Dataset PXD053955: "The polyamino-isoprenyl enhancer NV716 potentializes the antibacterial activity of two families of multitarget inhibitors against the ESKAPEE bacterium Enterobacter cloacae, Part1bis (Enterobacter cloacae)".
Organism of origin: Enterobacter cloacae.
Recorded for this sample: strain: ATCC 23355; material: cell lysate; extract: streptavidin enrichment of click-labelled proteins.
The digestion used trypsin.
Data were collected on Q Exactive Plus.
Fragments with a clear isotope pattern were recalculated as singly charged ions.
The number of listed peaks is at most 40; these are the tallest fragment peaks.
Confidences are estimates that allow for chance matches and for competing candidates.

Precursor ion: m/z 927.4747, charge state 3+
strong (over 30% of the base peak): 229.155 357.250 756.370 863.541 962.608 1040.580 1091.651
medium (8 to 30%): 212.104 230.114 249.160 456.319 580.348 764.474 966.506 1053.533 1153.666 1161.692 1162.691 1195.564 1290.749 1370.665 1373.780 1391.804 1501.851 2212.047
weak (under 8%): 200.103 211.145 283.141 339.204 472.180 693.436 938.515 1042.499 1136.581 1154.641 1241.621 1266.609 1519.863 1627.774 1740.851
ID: YIEVHNPLSTSEEQINNNEIVPIK, 90%
Mods: none | Formula: C122H194N32O42 | Precursor mass error: -0.2 ppm | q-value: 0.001 | Protein's organism: Enterobacter cloacae | Order not fixed by the main ion series: Y1-N6, P7-L8, T10-S11, E13-Q14, N16-E19, P22-K24
Ions assigned:
- a2+, 249.160
- y3+, 357.250
- y4+, 456.319
- NNNE internal, 472.180
- b6+, 756.370
- a8+, 938.515
- b8+, 966.506
- y9+, 1040.580
- b9+, 1053.533
- b10-H2O+, 1136.581
- y10+, 1153.666
- b11+, 1241.621
- b12+, 1370.665
- b14+, 1627.774
- b15+, 1740.851
- b19+, 2212.047